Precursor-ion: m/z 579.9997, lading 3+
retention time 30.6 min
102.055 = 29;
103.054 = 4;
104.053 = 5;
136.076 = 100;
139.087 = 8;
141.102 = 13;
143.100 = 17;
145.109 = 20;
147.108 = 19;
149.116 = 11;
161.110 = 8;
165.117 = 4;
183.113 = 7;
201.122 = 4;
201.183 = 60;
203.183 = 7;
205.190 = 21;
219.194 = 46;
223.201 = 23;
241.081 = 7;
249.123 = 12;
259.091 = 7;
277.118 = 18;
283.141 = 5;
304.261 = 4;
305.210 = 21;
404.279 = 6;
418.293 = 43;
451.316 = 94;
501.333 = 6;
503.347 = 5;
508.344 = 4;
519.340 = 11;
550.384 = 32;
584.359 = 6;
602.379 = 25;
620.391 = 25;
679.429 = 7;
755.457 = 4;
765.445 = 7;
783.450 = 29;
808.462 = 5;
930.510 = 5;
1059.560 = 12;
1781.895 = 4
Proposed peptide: [+304.2054]-LTTYFEEVK[+304.2054]
Probability correct: 0.99
Chemical formula: C67[13C]14H128N16[15N]2O23
Matched intensity: 62%
Protein match: Type-4 ice-structuring protein LS-12-like (A0A3Q1GK09)
Location: 29-37
Protein's organism: Acanthochromis polyacanthus
Order not shown by the fragments: none
Peak labels: 136.076 is immonium Y | 451.316 is y1 | 418.293 is b1 | 550.384 is y2 | 102.055 is immonium E | 783.450 is b4 | 620.391 is b3 | 602.379 is b3-H2O | 305.210 is tag ion | 277.118 is int FE | 249.123 is int FE-CO | 1059.560 is b6 | 519.340 is b2 | 765.445 is b4-H2O | 679.429 is y3 | 241.081 is int EE-H2O | 259.091 is int EE | 501.333 is b2-H2O | 808.462 is y4 | 930.510 is b5 | 755.457 is a4

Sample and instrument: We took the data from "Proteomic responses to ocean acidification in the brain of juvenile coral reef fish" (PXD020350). The sample originates from Acanthochromis polyacanthus. Experimental condition: material: whole brain; time: juvenile, 5 weeks old; extract: protein, tryptic peptides, SCX fractionated; mixed channels: control and elevated CO2 (short-term, long-term, inter-generational) for sensitive and tolerant parental phenotypes. Proteins were subjected to digestion with trypsin. Data were collected on Q Exactive HF.